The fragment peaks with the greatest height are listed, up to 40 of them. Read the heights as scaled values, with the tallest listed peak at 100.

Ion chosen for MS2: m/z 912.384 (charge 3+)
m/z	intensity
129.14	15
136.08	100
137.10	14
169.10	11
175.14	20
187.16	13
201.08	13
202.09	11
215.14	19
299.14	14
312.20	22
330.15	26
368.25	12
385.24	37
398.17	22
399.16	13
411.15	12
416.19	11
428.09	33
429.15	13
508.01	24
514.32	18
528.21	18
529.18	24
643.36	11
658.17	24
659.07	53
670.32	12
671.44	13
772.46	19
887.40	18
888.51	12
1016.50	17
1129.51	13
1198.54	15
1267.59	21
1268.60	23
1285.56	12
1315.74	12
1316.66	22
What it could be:
1) VDNSVEAEVNS[Phospho]KSS[Phospho]LEDEEEPIR, probability 60%
2) VDNSVEAEVNS[Phospho]KS[Phospho]SLEDEEEPIR, probability 25%
3) VDNSVEAEVNSKS[Phospho]S[Phospho]LEDEEEPIR, probability 5%
Precursor neutral mass: 2734.130 Da
Assigned peaks (top candidate): y1 = 175.14; a2 = 187.16; b2 = 215.14; b3-NH3 = 312.20; y3-NH3 = 368.25; y3 = 385.24; b4-H2O = 398.17; b4 = 416.19; y4 = 514.32; y5 = 643.36; b13-H3PO4++ = 671.44; y6 = 772.46; y7 = 887.40; y7 isotope = 888.51; y8 = 1016.50; y9 = 1129.51; y10-H3PO4 = 1198.54; y11-H3PO4 = 1285.56

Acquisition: Sample origin: Mus musculus. Mass spectrometer: Orbitrap Fusion Lumos. Fragment m/z values are accurate only to about 0.5.